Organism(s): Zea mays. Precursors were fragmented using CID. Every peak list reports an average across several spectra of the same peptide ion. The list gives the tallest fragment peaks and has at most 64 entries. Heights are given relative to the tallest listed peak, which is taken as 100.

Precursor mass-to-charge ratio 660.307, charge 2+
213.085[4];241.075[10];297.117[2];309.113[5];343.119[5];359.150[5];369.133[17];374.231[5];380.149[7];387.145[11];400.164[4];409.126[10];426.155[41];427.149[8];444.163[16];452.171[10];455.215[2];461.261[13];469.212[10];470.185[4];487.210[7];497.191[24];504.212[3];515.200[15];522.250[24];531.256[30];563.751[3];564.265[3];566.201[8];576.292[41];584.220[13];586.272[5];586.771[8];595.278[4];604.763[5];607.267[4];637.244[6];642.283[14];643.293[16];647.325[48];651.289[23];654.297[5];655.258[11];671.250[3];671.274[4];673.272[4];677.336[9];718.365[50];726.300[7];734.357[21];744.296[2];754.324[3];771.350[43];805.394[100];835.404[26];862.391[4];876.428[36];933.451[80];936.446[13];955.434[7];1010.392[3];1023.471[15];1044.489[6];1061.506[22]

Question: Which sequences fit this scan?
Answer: EEQGASAADSVQK
Posterior probability: 0.99
Not ruled out: -

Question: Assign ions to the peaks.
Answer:
805.394 → y8
933.451 → y10
718.365 → y7
647.325 → y6
426.155 → b4-H2O
576.292 → y5
876.428 → y9
531.256 → y11++
522.250 → y11-H2O++
497.191 → b5-H2O
651.289 → precursor-H2O++
1061.506 → y11
369.133 → b3-H2O
444.163 → b4
515.200 → b5
584.220 → b6-H2O
461.261 → y4
655.258 → b7-H2O
387.145 → b3
241.075 → b2-H2O
586.771 → y12-H2O++
487.210 → a5
726.300 → b8-H2O
1044.489 → y11-NH3
359.150 → a3
374.231 → y3
673.272 → b7
744.296 → b8